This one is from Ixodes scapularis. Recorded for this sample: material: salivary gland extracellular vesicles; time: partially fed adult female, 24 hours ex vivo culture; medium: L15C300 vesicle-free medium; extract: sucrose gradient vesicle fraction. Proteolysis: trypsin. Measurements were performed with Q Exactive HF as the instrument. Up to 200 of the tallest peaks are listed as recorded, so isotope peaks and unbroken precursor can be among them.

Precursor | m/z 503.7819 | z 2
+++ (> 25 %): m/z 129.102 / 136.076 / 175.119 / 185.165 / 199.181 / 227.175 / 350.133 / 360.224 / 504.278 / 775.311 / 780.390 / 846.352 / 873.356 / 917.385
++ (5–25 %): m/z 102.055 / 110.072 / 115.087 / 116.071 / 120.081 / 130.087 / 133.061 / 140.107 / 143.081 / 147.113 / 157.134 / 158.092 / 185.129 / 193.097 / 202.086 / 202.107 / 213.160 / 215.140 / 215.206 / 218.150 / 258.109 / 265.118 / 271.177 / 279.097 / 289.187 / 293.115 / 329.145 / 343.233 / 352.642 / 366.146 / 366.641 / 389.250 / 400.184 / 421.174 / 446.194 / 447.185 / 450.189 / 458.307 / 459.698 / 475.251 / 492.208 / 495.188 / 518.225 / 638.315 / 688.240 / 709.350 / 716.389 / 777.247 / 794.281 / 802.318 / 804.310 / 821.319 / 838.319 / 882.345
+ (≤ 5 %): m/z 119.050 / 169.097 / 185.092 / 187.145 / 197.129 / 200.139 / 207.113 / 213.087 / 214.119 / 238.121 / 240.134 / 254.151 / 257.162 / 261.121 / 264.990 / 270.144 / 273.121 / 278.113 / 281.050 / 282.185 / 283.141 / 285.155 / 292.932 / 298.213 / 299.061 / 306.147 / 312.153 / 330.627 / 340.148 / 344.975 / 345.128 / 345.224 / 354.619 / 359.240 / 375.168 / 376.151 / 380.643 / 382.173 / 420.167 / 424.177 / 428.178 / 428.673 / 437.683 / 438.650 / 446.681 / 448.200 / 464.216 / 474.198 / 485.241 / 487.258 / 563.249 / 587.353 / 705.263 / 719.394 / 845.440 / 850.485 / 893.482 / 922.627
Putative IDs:
1) ILAAYDAAAK | near certain
Modifications: none; Elemental formula: C46H75N11O14; Precursor mass error: -0.2 ppm; Share of listed intensity explained: 34%; Cleavages seen: 8 of 9; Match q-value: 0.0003; Order not fixed by the main ion series: none
Fragment annotation:
ion	m/z
y1-H2O	129.102
y1-NH3	130.087
Imm-Y	136.076
y1	147.113
a2	199.181
y2-H2O	200.139
internal-AAA	214.119
y2	218.150
b2	227.175
internal-DAA	258.109
y3-H2O	271.177
y3	289.187
b3	298.213
internal-AAY	306.147
internal-DAAA	329.145
internal-AYD	350.133
y4	360.224
internal-AAYD	421.174
y5	475.251
y6	638.315
y7	709.350
y8	780.390
Probably co-isolated: YEEEVALR, charge 2, m/z 504.75; its peaks: y1 175.119, b2 293.115, y3 359.240, y4 458.307, y5 587.353, y6 716.389, y7 845.440